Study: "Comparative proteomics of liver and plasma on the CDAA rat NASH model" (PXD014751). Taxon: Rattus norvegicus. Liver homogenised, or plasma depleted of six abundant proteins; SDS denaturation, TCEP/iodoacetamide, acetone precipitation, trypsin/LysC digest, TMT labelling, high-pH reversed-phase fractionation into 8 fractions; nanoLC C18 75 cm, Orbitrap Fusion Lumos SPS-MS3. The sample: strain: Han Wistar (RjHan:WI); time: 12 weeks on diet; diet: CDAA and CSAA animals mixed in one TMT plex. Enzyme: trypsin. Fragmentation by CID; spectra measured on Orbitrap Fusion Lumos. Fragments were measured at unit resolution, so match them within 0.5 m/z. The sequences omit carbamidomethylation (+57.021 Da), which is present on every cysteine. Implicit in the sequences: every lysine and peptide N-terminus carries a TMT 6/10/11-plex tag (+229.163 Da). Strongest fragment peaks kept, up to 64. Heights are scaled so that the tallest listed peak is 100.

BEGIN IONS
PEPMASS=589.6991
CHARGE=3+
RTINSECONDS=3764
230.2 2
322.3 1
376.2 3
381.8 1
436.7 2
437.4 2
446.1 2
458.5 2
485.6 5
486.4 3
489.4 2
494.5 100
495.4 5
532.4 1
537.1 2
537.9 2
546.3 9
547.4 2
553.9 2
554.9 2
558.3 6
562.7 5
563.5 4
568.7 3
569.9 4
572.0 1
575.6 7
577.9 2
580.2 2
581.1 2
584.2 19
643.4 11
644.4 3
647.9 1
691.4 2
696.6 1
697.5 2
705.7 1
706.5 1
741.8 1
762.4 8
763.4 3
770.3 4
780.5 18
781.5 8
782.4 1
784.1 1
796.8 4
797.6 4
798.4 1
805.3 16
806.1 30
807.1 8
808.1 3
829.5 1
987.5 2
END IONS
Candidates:
- RKEDHPGIK: very strong
Modified residues: only the fixed ones
Theoretical neutral mass: 1766.0771 Da
Precursor error: -0.9 ppm
Matched intensity: 48%
Cleavages seen: 5 of 8
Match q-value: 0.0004
Protein match: Glutathione S-transferase omega-1 (Gsto1, Q9Z339)
Observed mass: 1766.075 Da
Fragment ions: y1 376.2, b4++ 494.5, y3 546.3, y3 iso1 547.4, b5++ 562.7, y4 643.4, y4 iso1 644.4, y8++ 691.4, y5 780.5, y5 iso1 781.5, b4 987.5